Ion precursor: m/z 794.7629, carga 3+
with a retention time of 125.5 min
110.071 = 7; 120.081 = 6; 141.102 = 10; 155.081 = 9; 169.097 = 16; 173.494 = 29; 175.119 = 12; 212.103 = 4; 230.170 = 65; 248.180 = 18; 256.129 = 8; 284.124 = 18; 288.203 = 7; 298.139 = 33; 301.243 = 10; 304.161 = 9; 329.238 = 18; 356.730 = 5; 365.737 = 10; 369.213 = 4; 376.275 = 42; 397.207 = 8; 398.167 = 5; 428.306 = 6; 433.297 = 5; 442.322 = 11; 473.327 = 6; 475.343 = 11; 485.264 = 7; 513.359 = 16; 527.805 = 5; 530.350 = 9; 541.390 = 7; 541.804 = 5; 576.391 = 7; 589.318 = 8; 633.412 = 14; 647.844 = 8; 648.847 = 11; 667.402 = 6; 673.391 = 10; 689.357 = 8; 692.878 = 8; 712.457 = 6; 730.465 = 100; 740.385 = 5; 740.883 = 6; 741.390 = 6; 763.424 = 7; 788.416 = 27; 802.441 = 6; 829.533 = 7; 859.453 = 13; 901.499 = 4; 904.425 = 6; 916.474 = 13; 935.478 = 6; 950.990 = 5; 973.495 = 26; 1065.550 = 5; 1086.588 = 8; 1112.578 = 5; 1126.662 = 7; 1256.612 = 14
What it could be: {"[+229.1629]-VLAC[+57.0215]N[+0.9840]AGGPGEPAEVPGTVK[+229.1629]": 0.99}
Modifications: a TMT 6/10/11-plex tag on the N-terminus, carbamidomethylation on C4, deamidation on N5 and a TMT 6/10/11-plex tag on K20 | Molecular formula: C98[13C]8H174N24[15N]2O33S | Mass error: +0.1 ppm | Intensity explained: 67% | Backbone bonds with an ion: 15 of 19 | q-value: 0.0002
Marked peaks: 376.275 (y1), 475.343 (y2), 576.391 (y3), 633.412 (y4), 730.465 (y5), 365.737 (y5++), 829.533 (y6), 1126.662 (y9), 329.238 (b1), 442.322 (b2), 513.359 (b3), 673.391 (b4), 788.416 (b5), 859.453 (b6), 916.474 (b7), 973.495 (b8), 1256.612 (b11), 712.457 (y5-H2O), 356.730 (y5-H2O++), 301.243 (a1), 141.102 (PA-CO internal), 155.081 (GP internal), 169.097 (PA internal), 212.103 (GGP internal), 256.129 (PGT internal), 284.124 (PGE internal), 298.139 (EPA internal), 397.207 (PAEV internal), 230.170 (intact tag)

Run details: organism=Sus scrofa domesticus. Sample details: strain: Large White; material: myocardial tissue. The protease used was trypsin. Spectra were acquired by HCD fragmentation; the instrument was Orbitrap Fusion.